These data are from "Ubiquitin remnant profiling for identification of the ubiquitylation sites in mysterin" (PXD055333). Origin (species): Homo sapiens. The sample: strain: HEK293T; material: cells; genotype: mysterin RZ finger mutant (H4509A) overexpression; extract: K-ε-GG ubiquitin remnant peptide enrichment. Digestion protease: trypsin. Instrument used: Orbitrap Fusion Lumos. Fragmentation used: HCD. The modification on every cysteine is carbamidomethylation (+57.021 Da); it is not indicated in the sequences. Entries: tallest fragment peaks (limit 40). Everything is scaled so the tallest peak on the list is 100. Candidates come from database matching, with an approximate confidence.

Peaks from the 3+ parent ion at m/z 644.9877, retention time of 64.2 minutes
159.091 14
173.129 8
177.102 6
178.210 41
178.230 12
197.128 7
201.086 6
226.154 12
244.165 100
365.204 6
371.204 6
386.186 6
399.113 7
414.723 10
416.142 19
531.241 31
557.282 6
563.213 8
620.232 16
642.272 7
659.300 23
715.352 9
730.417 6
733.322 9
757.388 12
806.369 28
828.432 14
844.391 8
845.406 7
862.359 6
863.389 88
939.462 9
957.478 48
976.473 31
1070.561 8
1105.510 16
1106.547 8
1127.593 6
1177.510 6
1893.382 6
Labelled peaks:
- y2, 244.165
- y5, 531.241
- y6, 659.300
- y7, 806.369
- y8, 863.389
- y9, 976.473
- y10, 1105.510
- b6, 828.432
- b6++, 414.723
- b7, 957.478
- b8, 1070.561
- b9, 1127.593
- b14++, 845.406
- y2-H2O, 226.154
- y6-NH3, 642.272
- b7-H2O, 939.462
- a2, 173.129
- int. AE, 201.086
- int. K(+114.04)Q, 371.204
- int. QGDD, 416.142
- int. K(+114.04)QW, 557.282
- imm W, 159.091
Peptide call: ISK(+114.04)QWAEIGFQGDDPK
Confidence in the match: secure
Modified residues: a diglycine remnant of ubiquitin on K3
Calculated mass: 1931.9377 Da
Precursor mass error: +1.8 ppm
Explained intensity: 73%
Species: Homo sapiens
Precursor neutral mass: 1931.941 Da
Order taken from the database: I1-A6, G12-D14, P15-K16